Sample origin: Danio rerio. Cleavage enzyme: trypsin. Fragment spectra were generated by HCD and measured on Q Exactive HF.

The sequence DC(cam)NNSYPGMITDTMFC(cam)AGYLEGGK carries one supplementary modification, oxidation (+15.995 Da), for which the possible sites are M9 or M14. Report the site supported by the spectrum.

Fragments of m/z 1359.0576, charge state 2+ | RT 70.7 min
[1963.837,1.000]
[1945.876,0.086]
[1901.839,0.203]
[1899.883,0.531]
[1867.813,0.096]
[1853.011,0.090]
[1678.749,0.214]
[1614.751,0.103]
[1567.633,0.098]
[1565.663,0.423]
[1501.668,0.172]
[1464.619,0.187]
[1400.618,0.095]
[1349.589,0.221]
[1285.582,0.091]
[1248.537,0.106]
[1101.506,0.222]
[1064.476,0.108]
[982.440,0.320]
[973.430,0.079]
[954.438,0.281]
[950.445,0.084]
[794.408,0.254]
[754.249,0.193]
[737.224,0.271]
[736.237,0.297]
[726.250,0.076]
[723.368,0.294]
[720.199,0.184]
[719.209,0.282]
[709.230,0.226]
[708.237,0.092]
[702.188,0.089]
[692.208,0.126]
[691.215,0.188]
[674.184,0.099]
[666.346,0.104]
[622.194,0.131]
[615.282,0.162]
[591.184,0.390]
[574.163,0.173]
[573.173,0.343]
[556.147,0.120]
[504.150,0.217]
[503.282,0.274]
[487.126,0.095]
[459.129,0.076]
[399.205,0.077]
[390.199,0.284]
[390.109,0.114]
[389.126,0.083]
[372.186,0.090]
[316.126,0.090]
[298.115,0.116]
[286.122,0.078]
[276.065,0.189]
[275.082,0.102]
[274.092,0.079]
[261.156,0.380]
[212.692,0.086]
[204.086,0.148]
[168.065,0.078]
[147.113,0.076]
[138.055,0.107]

Compatible with y12 at 1349.589, y14 at 1565.663 and y15 at 1678.749: M14. Not compatible: M9. The modification lies on M14, hence DC(cam)NNSYPGMITDTM(ox)FC(cam)AGYLEGGK.

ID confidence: 99%
Fragment annotation:
m/z 1565.663: y14
m/z 591.184: b5
m/z 261.156: y3
m/z 573.173: b5-18
m/z 982.440: y18(2+)
m/z 736.237: b6-18
m/z 723.368: y7
m/z 390.199: y4
m/z 954.438: y9
m/z 503.282: y5
m/z 737.224: b6-17
m/z 794.408: y8
m/z 1101.506: y10
m/z 1349.589: y12
m/z 504.150: b4
m/z 1678.749: y15
m/z 754.249: b6
m/z 276.065: b2
m/z 1464.619: y13
m/z 574.163: b5-17
m/z 1501.668: y14-64
m/z 615.282: internal-PGMITD
m/z 298.115: internal-NNS-18
m/z 390.109: b3
m/z 1248.537: y11
m/z 666.346: y6
m/z 1614.751: y15-64
m/z 275.082: internal-C(cam)N
m/z 487.126: b4-17
m/z 1400.618: y13-64
m/z 1285.582: y12-64
m/z 372.186: y4-18
m/z 316.126: internal-NNS
m/z 389.126: internal-C(cam)NN
m/z 973.430: y18-18(2+)
m/z 286.122: internal-PGM
m/z 399.205: internal-PGMI
m/z 147.113: y1
m/z 726.250: a6